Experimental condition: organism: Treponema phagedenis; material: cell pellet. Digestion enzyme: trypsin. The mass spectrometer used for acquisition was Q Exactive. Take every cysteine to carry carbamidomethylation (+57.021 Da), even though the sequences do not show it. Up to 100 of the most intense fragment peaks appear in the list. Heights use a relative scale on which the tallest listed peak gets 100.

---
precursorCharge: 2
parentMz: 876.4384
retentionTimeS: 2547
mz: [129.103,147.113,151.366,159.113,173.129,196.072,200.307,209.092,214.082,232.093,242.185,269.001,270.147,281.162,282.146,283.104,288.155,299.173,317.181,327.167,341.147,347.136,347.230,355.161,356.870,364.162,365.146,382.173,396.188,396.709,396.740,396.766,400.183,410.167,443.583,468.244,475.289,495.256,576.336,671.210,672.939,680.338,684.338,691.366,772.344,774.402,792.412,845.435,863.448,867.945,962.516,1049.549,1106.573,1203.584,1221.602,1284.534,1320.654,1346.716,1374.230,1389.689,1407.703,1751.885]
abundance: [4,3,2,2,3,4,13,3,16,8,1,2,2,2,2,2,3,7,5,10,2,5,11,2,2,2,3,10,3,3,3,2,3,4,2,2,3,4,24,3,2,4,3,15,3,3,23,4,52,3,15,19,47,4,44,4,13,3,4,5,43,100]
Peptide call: GSSISVN[Deamidated]GSVATDTQSLK
ID confidence: 99%
Other contenders: none
Modifications: deamidation on N7
Formula: C71H122N20O31
Theoretical neutral mass: 1750.8585 Da
Precursor error: +2.1 ppm
Backbone bonds with an ion: 14 of 17
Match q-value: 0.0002
Precursor neutral mass: 1750.862 Da
Assigned peaks: {"129.103": "y1-18", "147.113": "y1", "214.082": "b3-18", "232.093": "b3", "242.185": "y2-18", "270.147": "internal-SSI-18", "288.155": "internal-SSI", "327.167": "b4-18", "347.230": "y3", "475.289": "y4", "576.336": "y5", "691.366": "y6", "772.344": "b9-18", "774.402": "y7-18", "792.412": "y7", "845.435": "y8-18", "863.448": "y8", "962.516": "y9", "1049.549": "y10", "1106.573": "y11", "1203.584": "y12-18", "1221.602": "y12", "1320.654": "y13", "1389.689": "y14-18", "1407.703": "y14"}